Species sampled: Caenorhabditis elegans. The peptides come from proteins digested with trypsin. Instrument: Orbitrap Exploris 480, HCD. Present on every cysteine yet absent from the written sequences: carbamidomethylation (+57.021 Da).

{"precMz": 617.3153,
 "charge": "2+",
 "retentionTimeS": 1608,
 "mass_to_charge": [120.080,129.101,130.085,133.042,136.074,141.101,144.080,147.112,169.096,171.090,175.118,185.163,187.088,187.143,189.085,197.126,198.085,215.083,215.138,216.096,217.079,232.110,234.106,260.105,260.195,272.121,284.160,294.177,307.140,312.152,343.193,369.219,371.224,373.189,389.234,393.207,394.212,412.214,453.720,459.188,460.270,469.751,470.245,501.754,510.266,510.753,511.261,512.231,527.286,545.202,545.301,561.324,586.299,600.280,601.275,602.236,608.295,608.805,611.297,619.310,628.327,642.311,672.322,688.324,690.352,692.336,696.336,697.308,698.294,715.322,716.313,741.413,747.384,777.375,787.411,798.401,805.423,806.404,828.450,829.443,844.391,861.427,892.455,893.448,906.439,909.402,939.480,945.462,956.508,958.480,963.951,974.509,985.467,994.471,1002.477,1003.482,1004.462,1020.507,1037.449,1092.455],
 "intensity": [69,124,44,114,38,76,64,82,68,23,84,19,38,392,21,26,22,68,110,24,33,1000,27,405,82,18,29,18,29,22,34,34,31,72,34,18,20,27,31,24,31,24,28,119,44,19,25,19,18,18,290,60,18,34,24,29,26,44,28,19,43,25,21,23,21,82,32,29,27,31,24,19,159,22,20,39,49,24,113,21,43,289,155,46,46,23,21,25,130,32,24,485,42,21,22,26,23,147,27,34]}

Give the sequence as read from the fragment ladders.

For precursor m/z 617.3153 and charge 2+: neutral mass 1232.616 Da.

y series | from C-terminus | start H2O + H+ (19.018):
y1 147.112: +128.094 = K
y2 260.195: +113.083 = L/I
y3 389.234: +129.039 = E
y4 460.270: +71.036 = A
y5 561.324: +101.054 = T
y ion 747.384: +186.060 = a mass that would fit W, or A + D, or E + G
y ion 861.427: +114.043 = N
y ion 974.509: +113.082 = L/I
The last y ion falls 259.11 short of MH+, which corresponds to a mass that would fit C(+57.02) + V, or M + Q

b ladder as read from the N-terminus, with a proton (1.007) as the base:
b2 260.105: +259.098 = a mass that would fit C(+57.02) + V, or M + Q
b3 373.189: +113.084 = L/I

These steps get as far as {259.098}LN{186.060}TAELK, leaving the gaps open. Leu and Ile weigh the same, so both are written L.

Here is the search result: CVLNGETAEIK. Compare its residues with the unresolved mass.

- C(+57.02)V: calculated 259.099, observed 259.098
- GE: calculated 186.064, observed 186.060
The peptide's calculated mass is 1232.607 Da.

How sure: probable
Ion assignments:
232.110 → a2
974.509 → y9
260.105 → b2
861.427 → y8
747.384 → y7
956.508 → y9-H2O
129.101 → y1-H2O
133.042 → a1
260.195 → y2
147.112 → y1
373.189 → b3
561.324 → y5
130.085 → y1-NH3
389.234 → y3
460.270 → y4
371.224 → y3-H2O